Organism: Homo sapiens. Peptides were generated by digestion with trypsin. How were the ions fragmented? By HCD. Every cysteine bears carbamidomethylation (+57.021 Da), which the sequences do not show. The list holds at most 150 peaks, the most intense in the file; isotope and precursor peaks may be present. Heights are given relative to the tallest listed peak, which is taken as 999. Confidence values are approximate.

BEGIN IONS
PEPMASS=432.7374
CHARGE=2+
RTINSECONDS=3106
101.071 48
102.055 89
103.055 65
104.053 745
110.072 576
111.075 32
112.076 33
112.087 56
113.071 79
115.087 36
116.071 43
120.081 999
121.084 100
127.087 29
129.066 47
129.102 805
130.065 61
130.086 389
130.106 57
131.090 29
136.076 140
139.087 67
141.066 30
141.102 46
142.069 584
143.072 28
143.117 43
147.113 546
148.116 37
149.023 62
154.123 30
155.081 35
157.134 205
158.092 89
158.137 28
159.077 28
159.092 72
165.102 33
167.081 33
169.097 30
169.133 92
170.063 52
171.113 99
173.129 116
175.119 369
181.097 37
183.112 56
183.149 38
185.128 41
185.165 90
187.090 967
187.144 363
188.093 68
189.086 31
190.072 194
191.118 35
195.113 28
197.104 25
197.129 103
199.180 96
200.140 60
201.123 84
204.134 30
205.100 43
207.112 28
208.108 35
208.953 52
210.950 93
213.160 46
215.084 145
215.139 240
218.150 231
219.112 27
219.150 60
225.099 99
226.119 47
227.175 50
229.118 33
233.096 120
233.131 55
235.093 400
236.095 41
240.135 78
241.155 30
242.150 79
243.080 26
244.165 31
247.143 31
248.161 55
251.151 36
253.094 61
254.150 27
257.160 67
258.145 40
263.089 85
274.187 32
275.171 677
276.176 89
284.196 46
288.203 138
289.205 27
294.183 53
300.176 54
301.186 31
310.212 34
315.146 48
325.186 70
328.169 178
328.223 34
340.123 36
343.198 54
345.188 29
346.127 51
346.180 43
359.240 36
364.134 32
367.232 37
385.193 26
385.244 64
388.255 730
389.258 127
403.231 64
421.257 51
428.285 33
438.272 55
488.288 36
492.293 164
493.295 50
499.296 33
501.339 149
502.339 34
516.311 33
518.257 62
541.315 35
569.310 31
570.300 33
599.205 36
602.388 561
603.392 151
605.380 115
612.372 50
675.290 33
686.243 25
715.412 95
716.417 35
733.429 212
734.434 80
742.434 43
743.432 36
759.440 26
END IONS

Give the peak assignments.
147.113  y1+ +K
218.150  y2+ +A
275.171  y3+ +G
388.255  y4+ +L
501.339  y5+ +I
602.388  y6+ +T
733.429  y7+ +M
263.089  b2+ +MM
364.134  b3+ +T
129.102  y1-H2O+
130.086  y1-NH3+
200.140  y2-H2O+
201.123  y2-NH3+
257.160  y3-H2O+
258.145  y3-NH3+
715.412  y7-H2O+
346.127  b3-H2O+
235.093  a2+
242.150  internal LGA
284.196  internal ILG
310.212  internal TIL-H2O
328.169  internal MTI-H2O
328.223  internal TIL
346.180  internal MTI
385.244  internal TILG
104.053  immonium M
130.106  y1-H2O+ isotope
131.090  y1-NH3+ isotope
148.116  y1+ isotope
236.095  a2+ isotope
276.176  y3+ isotope
389.258  y4+ isotope
502.339  y5+ isotope
603.392  y6+ isotope
716.417  y7-H2O+ isotope
734.434  y7+ isotope

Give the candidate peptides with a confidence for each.
MMTILGAK
Reliability: firm

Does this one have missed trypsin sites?
None.

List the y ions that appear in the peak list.
y1, y2, y3, y4, y5, y6 and y7.

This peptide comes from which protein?
Chromodomain-helicase-DNA-binding protein 3 (CHD3, Q12873), residues 185 to 192.

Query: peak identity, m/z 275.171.
m/z 275.171 is labelled y3+, which refers to the last 3 residues (GAK), charge 1+.